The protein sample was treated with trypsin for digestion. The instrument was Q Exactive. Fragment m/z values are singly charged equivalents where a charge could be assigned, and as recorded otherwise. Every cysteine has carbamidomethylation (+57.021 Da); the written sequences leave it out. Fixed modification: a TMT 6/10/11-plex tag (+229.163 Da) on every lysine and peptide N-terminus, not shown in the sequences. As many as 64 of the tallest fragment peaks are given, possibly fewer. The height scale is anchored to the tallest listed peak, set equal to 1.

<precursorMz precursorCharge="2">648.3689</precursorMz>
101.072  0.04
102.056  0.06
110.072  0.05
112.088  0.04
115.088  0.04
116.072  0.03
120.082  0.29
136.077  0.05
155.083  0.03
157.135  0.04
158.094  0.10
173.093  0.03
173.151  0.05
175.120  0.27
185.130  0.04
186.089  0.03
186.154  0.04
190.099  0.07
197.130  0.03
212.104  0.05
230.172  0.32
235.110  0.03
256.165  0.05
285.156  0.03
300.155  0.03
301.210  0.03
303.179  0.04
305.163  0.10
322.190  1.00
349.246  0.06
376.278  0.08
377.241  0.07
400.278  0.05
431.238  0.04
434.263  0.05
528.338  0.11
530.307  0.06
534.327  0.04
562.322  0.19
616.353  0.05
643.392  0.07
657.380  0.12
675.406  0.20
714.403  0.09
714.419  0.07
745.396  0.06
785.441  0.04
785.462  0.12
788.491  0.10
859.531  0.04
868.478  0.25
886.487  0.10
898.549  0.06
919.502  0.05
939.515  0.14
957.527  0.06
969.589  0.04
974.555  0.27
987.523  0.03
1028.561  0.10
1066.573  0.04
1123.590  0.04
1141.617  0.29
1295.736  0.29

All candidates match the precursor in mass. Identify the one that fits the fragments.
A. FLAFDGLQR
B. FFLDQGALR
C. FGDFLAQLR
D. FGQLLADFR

D, FGQLLADFR.

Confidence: high, 99%
Peaks accounted for:
* 322.190 = y2
* 230.172 = cleaved tag
* 1295.736 = p
* 120.082 = immonium F
* 974.555 = b7
* 175.120 = y1
* 675.406 = b4
* 562.322 = b3
* 158.094 = y1-17
* 305.163 = y2-17
* 788.491 = b5
* 377.241 = b1
* 957.527 = b7-17
* 349.246 = a1
* 919.502 = y8
* 434.263 = b2
* 859.531 = b6
* 101.072 = immonium Q
* 534.327 = a3
* 112.088 = immonium R-17
* 185.130 = int LA
* 157.135 = int LA-28
* 186.089 = int GQ
* 300.155 = int LAD